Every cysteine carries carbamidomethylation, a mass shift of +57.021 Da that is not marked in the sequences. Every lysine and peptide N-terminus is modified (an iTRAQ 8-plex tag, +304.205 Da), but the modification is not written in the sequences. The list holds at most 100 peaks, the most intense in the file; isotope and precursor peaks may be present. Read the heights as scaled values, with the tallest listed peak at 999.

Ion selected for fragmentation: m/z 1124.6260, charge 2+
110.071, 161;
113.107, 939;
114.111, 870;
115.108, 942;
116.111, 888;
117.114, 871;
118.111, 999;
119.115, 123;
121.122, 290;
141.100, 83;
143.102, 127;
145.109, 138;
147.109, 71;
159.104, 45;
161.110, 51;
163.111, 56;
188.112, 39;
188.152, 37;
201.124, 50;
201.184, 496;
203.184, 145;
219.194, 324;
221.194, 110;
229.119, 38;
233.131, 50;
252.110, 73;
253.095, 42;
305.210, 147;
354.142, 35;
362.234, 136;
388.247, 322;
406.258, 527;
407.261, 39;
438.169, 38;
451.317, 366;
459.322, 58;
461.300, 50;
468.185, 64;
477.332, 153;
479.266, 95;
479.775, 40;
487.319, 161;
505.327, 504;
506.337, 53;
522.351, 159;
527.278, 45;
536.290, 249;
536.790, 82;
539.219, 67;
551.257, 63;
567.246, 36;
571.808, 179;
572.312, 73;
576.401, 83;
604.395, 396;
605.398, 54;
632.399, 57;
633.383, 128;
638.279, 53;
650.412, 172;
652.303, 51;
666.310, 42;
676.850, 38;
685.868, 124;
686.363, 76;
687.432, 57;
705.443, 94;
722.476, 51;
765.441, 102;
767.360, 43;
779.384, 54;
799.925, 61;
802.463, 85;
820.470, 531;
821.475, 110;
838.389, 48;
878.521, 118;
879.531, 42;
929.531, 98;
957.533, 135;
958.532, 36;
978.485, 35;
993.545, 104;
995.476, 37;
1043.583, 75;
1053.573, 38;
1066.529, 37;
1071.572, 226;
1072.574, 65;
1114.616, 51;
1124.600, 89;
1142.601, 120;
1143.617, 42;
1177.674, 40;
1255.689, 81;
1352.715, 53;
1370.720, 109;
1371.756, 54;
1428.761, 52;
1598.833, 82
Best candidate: TVVTDHNAIDLDQAK
ID confidence: firm, 99%
Precursor mass error: +2.4 ppm
Cleavages seen: 14 of 14
From protein: Iron starvation induced protein (ISIP2A, B7FYL2)
Taxon: Phaeodactylum tricornutum
Observed mass: 2247.237 Da
Stretches of unproven order: none
Fragment matches: 451.317 (y1), 522.351 (y2), 650.412 (y3), 765.441 (y4), 878.521 (y5), 993.545 (y6), 1177.674 (y8), 1428.761 (y10), 406.258 (b1), 505.327 (b2), 604.395 (b3), 705.443 (b4), 820.470 (b5), 957.533 (b6), 1071.572 (b7), 536.290 (b7^2), 1142.601 (b8), 571.808 (b8^2), 1255.689 (b9), 1370.720 (b10), 685.868 (b10^2), 1598.833 (b12), 799.925 (b12^2), 632.399 (y3-H2O), 633.383 (y3-NH3), 487.319 (b2-H2O), 687.432 (b4-H2O), 802.463 (b5-H2O), 1053.573 (b7-H2O), 527.278 (b7-H2O^2), 1352.715 (b10-H2O), 676.850 (b10-H2O^2), 477.332 (a2), 576.401 (a3), 929.531 (a6), 1043.583 (a7), 1114.616 (a8), 201.124 (internal VT), 229.119 (internal ID), 252.110 (internal HN), 354.142 (internal TDH), 438.169 (internal DHNA), 468.185 (internal TDHN), 110.071 (H immonium), 305.210 (tag ion), 113.107 (reporter), 114.111 (reporter), 115.108 (reporter), 116.111 (reporter), 117.114 (reporter), 118.111 (reporter), 119.115 (reporter), 121.122 (reporter), 407.261 (b1 iso1), 536.790 (b7^2 iso1), 572.312 (b8^2 iso1), 605.398 (b3 iso1), 821.475 (b5 iso1), 879.531 (y5 iso1), 958.532 (b6 iso1), 1072.574 (b7 iso1)

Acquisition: The specimen is from Phaeodactylum tricornutum. Conditions of this sample: material: cells. Cleavage enzyme: trypsin. MS used: LTQ Orbitrap Velos.